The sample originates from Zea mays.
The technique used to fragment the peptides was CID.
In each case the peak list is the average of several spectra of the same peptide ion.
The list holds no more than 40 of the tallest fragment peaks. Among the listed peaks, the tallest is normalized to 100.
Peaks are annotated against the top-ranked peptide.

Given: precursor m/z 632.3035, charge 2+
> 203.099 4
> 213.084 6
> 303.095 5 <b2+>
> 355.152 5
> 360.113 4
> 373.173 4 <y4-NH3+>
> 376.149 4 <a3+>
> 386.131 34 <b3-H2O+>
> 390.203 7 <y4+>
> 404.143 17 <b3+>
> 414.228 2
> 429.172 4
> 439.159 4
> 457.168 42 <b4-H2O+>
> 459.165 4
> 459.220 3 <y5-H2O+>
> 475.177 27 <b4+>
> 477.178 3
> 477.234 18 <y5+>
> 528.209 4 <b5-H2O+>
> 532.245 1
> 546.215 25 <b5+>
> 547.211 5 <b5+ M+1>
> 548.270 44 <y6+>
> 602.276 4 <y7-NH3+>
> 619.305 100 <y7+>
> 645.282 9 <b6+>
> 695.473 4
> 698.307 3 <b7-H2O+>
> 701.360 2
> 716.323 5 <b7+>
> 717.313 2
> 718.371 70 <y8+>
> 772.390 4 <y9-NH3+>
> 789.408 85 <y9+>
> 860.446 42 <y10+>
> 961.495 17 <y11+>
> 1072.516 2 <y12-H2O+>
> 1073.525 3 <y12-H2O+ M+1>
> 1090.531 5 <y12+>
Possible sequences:
  [Acetyl]-METAAVAASSAGR, 99%
Mods: acetylation on the N-terminus | Molecular formula: C50H86N16O20S | Matched intensity: 93% | Cleavages seen: 9 of 12 | Order not fixed by the main ion series: S10-R13